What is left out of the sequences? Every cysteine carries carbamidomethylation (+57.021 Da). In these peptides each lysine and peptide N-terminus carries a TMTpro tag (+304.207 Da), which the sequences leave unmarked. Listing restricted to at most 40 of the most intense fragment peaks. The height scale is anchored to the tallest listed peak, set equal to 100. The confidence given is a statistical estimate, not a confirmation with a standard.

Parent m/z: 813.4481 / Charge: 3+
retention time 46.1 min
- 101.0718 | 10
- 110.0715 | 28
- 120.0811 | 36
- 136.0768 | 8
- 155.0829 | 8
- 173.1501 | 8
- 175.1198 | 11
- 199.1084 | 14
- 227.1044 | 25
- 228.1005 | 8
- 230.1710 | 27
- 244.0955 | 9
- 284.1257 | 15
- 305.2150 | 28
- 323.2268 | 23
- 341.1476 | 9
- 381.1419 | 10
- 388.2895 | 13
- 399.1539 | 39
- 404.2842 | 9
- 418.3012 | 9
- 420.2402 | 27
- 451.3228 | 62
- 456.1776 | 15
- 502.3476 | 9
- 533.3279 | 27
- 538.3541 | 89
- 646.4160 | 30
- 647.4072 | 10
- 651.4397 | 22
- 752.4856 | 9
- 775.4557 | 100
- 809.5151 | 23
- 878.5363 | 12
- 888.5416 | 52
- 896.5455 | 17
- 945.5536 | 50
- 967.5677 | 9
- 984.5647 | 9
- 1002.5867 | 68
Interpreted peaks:
451.3228: y1
538.3541: y2
651.4397: y3
752.4856: y4
809.5151: y5
896.5455: y6
967.5677: y7
420.2402: b1
533.3279: b2
646.4160: b3
775.4557: b4
888.5416: b5
945.5536: b6
1002.5867: b7
878.5363: y6-H2O
984.5647: b7-H2O
155.0829: internal GP
199.1084: internal PE-CO
227.1044: internal PE
244.0955: internal GDA
284.1257: internal GPE
341.1476: internal GGPE
399.1539: internal PEGD
305.2150: intact tag
Ranked matches:
- DILELGGPEGDAASGTISK | confident, 99%
Molecular formula: C93[13C]14H178N22[15N]4O37; Monoisotopic mass: 2437.3197 Da; Precursor error: +1.1 ppm; Matched intensity: 76%; Bond coverage: 14 of 18; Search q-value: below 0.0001; Source protein: DNA methyltransferase 1-associated protein 1 (Dmap1, Q9JI44); Location: 9-27; Precursor neutral mass: 2437.322 Da; Residues whose order the peaks leave open: P8-A12

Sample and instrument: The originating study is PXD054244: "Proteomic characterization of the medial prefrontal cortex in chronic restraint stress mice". The sample is from Mus musculus. The sample: material: medial prefrontal cortex. Peptides were generated by digestion with trypsin. Which instrument? Orbitrap Fusion Lumos.